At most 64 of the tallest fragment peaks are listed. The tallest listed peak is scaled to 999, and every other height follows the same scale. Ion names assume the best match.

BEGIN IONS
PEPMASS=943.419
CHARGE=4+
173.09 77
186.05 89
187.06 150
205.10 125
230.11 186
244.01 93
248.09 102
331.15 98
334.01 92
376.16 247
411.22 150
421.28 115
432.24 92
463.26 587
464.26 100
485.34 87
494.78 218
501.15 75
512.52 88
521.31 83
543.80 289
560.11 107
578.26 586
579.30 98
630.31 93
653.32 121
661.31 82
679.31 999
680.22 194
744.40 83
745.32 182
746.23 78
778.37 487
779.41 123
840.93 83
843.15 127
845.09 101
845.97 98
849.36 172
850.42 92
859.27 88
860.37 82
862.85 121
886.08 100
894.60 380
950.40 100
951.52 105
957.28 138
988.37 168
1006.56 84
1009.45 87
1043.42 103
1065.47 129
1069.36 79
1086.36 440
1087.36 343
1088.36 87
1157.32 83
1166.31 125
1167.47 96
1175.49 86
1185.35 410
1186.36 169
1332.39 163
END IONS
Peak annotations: 376.16 [y1 +K[+229.1629]] | 463.26 [y2 +S] | 578.26 [y3 +D] | 679.31 [y4 +T] | 778.37 [y5 +V] | 849.36 [y6 +A] | 950.40 [y7 +T] | 1065.47 [y8 +D] | 331.15 [b1 +[+229.1629]-T] | 432.24 [b2 +T] | 843.15 [b5 +S[+79.9663]ED] | 957.28 [b6 +N] | 1086.36 [b7 +E] | 1185.35 [b8 +V] | 1332.39 [b9 +F] | 1009.45 [b16 2+] | 661.31 [y4-H2O] | 1175.49 [y9-H2O] | 501.15 [b3-H3PO4] | 630.31 [b4-H3PO4] | 745.32 [b5-H3PO4] | 859.27 [b6-H3PO4] | 988.37 [b7-H3PO4] | 1069.36 [b7-NH3] | 464.26 [y2 13C] | 579.30 [y3 13C] | 680.22 [y4 13C] | 746.23 [b5-H3PO4 13C] | 779.41 [y5 13C] | 850.42 [y6 13C] | 1087.36 [b7 13C] | 1186.36 [b8 13C]
Best candidate: [+229.1629]-TTS[+79.9663]EDNEVFGEADANQNNGTSSQDTAVTDSK[+229.1629] (highly likely) or [+229.1629]-TT[+79.9663]SEDNEVFGEADANQNNGTSSQDTAVTDSK[+229.1629] (less likely)
Share of listed intensity explained: 64%; Bonds covered: 16 of 30; Source protein: Myelin basic protein (MBP, P02686); Location: 38-68; Taxon: Homo sapiens; Order taken from the database: S3-D5, G10-Q16, N17-Q23

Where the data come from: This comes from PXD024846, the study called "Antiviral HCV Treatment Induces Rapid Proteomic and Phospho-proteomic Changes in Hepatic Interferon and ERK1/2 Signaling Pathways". organism=Homo sapiens. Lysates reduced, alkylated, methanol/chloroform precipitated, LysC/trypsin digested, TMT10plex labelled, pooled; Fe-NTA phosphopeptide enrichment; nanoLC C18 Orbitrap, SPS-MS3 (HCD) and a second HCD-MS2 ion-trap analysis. Recorded for this sample: material: liver biopsy; clinical group: chronic hepatitis C virus infection; treatment: before and after direct-acting antiviral therapy mixed in TMT plex. Instrument of acquisition: Orbitrap Fusion. Fragment tolerance: 0.5 m/z.